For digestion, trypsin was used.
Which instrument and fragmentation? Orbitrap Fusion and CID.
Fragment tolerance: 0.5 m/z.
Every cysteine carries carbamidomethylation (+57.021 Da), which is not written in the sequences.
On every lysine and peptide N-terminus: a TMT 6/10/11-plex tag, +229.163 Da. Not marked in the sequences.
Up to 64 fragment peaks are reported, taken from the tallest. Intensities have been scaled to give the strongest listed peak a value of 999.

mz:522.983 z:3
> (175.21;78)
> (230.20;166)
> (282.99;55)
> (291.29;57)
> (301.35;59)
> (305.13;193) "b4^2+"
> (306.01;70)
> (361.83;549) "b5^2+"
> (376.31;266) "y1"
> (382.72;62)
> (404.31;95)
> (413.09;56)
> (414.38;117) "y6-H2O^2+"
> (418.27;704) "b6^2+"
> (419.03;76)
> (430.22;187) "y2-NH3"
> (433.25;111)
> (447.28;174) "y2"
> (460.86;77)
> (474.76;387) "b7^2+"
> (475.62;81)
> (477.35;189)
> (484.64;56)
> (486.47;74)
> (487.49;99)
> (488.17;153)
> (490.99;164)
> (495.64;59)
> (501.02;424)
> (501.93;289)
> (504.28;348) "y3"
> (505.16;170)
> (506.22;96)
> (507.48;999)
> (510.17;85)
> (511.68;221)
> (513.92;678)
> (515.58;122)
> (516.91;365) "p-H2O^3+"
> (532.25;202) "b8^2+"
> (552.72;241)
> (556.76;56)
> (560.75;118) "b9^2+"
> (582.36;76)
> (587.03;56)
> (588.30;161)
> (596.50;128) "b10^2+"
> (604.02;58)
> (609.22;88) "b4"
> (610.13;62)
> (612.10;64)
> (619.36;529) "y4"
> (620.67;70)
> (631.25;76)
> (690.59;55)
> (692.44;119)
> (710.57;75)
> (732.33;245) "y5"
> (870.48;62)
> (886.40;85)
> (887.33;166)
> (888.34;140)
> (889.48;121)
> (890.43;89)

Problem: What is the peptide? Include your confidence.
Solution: ANGHLLIDGAK (prob. 99%)

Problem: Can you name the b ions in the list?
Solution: b4, b5, b6, b7, b8, b9 and b10.

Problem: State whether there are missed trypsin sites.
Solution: None were missed.

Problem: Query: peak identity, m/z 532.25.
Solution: The signal at m/z 532.25 is annotated b8^2+: the first 8 residues (ANGHLLID), charge 2+.